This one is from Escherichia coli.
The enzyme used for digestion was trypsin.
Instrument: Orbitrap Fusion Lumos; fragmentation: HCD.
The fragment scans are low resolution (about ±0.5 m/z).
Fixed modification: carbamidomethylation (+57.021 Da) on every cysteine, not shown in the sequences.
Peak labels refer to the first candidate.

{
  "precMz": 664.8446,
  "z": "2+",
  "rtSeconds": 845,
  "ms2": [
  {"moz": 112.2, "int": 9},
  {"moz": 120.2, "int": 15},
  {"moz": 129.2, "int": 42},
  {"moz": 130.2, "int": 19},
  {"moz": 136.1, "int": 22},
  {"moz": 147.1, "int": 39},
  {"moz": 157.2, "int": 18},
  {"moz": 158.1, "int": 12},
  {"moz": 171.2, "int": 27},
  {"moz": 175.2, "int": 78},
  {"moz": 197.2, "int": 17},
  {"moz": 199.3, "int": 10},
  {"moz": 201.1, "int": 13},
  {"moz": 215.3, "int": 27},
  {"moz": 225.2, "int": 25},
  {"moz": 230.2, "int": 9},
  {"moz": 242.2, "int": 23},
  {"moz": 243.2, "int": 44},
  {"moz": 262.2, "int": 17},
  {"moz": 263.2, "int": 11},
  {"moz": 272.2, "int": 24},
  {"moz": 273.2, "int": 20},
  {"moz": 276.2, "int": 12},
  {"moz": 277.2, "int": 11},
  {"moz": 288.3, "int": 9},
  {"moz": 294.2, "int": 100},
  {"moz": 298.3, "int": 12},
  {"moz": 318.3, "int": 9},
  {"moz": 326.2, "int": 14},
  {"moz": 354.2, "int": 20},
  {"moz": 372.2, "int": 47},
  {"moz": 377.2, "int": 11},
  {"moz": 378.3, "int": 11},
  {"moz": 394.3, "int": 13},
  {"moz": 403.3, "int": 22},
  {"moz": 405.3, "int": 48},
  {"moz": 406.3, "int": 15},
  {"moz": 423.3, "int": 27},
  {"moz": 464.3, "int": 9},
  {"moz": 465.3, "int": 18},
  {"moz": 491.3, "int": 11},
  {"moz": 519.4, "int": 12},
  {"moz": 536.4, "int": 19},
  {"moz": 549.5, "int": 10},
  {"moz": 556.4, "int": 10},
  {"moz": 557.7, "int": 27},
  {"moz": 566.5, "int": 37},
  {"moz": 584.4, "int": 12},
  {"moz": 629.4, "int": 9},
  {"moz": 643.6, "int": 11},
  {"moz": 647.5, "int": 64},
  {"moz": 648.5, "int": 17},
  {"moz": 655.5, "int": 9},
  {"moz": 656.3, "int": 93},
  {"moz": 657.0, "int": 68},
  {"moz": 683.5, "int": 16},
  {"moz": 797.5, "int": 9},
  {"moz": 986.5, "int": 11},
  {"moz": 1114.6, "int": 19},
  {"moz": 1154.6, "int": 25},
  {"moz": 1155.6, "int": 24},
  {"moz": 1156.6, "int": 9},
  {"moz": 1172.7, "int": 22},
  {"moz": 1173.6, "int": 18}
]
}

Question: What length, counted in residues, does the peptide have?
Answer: Length: 10 residues.

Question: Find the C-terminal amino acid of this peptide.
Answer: Arginine (R).

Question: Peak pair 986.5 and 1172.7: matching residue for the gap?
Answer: For a gap of 186.2, the match is tryptophan (W), with residue mass 186.1.

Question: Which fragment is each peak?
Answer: 175.2 -> y1 +R; 986.5 -> y8; 1172.7 -> y9 +W; 584.4 -> b4; 683.5 -> b5 +V; 797.5 -> b6 +N; 1154.6 -> b9 +QND; 157.2 -> y1-H2O; 272.2 -> y2-H2O; 629.4 -> y5-NH3; 326.2 -> b2-NH3; 566.5 -> b4-H2O; 129.2 -> a1; 556.4 -> a4; 1173.6 -> y9 13C

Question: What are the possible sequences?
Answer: RWQIVNQNDR, 99%

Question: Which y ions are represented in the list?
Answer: y1, y8 and y9.